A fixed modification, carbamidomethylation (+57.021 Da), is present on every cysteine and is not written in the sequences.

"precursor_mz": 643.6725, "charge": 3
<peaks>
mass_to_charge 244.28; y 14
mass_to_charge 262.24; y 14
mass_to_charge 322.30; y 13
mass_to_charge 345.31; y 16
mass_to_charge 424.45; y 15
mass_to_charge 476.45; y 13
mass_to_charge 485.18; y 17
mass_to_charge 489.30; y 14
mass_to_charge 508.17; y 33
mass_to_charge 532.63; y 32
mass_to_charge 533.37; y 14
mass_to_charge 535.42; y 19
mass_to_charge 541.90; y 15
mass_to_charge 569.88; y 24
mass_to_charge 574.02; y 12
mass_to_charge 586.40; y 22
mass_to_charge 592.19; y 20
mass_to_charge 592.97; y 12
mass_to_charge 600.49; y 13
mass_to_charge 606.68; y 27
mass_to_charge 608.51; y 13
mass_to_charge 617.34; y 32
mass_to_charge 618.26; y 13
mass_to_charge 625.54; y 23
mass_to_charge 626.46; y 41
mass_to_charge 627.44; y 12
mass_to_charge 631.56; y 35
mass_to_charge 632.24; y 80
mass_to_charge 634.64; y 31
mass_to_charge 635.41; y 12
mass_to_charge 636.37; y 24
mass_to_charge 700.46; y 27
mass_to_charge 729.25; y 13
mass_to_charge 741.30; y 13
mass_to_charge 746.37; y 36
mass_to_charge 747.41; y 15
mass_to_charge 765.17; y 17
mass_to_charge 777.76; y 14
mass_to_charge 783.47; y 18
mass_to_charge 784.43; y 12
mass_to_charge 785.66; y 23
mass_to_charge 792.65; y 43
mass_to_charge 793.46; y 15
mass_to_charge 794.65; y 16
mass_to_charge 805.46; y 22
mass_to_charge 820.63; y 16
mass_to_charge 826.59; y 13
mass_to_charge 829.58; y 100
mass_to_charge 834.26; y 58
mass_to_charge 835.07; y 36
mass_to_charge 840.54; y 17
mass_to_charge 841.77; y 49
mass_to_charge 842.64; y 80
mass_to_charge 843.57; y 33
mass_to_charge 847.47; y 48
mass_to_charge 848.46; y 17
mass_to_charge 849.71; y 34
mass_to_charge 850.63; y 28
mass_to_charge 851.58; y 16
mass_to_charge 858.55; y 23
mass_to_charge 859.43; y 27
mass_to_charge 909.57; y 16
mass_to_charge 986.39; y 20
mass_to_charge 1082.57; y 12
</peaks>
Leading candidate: VELGNLNQTLTEQNISR, probability 99%
Modifications: none
Molecular formula: C80H137N25O30
Calculated monoisotopic mass: 1927.9963 Da
Matched intensity: 23%
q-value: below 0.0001
Precursor neutral mass: 1927.996 Da
Residues the ladder does not order: V1-L3, G4-L6, N7-L10, N14-I15, S16-R17
Ions assigned: b15²⁺ at 834.26, y7 at 847.47, b6 at 626.46, y6 at 746.37, y5 at 617.34, y7+i at 848.46, y14²⁺ at 794.65, y6+i at 747.41, y7²⁺ at 424.45, b10²⁺ at 541.90, y4 at 489.30, y2 at 262.24, b9-H2O²⁺ at 476.45, y5+i at 618.26, b10 at 1082.57, b6+i at 627.44

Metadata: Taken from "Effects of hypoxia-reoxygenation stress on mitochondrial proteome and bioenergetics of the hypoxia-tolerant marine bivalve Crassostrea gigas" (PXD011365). Sample source (organism): Magallana gigas. Sample details: material: gill mitochondria; extract: phosphoprotein-enriched mitochondrial proteins. For digestion, trypsin was used. Expect fragment mass errors of up to 0.5 m/z.